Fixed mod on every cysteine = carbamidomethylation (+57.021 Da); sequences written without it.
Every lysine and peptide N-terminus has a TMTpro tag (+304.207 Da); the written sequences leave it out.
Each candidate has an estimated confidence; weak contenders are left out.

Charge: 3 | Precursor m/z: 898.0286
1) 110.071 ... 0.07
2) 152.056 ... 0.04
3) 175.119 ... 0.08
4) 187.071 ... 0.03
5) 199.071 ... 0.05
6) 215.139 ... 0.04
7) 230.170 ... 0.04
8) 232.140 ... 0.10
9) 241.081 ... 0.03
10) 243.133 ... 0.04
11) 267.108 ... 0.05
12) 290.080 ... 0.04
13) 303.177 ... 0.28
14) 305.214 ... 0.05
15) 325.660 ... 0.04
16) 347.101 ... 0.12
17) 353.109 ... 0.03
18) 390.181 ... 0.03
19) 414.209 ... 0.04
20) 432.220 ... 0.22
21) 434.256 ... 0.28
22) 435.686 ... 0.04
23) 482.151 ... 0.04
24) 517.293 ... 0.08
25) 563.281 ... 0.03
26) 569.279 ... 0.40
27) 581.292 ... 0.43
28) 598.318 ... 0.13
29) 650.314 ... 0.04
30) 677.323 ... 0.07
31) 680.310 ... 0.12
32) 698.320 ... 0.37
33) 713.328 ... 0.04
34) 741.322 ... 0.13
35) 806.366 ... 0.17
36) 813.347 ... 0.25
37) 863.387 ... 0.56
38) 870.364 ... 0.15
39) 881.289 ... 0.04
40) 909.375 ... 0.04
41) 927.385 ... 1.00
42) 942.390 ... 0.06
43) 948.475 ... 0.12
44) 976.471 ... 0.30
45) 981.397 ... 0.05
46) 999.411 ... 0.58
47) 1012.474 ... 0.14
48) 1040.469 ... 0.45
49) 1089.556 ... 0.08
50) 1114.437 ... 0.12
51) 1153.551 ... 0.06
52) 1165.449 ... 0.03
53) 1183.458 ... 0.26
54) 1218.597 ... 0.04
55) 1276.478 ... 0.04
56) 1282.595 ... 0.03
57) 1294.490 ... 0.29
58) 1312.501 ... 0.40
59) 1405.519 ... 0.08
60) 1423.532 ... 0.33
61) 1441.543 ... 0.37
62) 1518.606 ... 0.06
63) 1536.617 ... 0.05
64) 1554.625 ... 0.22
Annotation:
175.119 → y1
232.140 → y2
303.177 → y3
432.220 → y4
569.279 → y5
698.320 → y6
813.347 → y7
942.390 → y8
999.411 → y9
1114.437 → y10
434.256 → b1
581.292 → b2
741.322 → b3
870.364 → b4
927.385 → b5
1040.469 → b6
1153.551 → b7
1282.595 → b8
414.209 → y4-18
680.310 → y6-18
981.397 → y9-18
1183.458 → y11-98
1312.501 → y12-98
1441.543 → y13-98
1554.625 → y14-98
517.293 → b2-64
563.281 → b2-18
677.323 → b3-64
806.366 → b4-64
863.387 → b5-64
909.375 → b5-18
976.471 → b6-64
1089.556 → b7-64
1218.597 → b8-64
713.328 → a3
1012.474 → a6
187.071 → internal EG
215.139 → internal LE-28
243.133 → internal LE
267.108 → internal EH
290.080 → internal CE
347.101 → internal CEG
110.071 → imm(H)
305.214 → intact tag
Best candidate: EM[Oxidation]CEGLLEES[Phospho]DGEDEHEAGR, probability 99%
Modified residues: oxidation on M2 and phosphorylation on S10 | Molecular formula: C97[13C]7H164N27[15N]2O48PS2 | Bond coverage: 18 of 19 | Protein: Ribosome biogenesis protein NOP53 (Nop53, Q8BK35) | Protein's organism: Mus musculus | Neutral mass: 2691.064 Da | Residues whose order the peaks leave open: E9-S10

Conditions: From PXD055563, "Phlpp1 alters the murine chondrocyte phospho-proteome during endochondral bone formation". organism=Mus musculus. Sample conditions: material: chondrocytes; extract: phosphopeptide enriched (Fe-NTA); fraction: 07. Protease for the digest: trypsin. Data were collected on Orbitrap Fusion Lumos.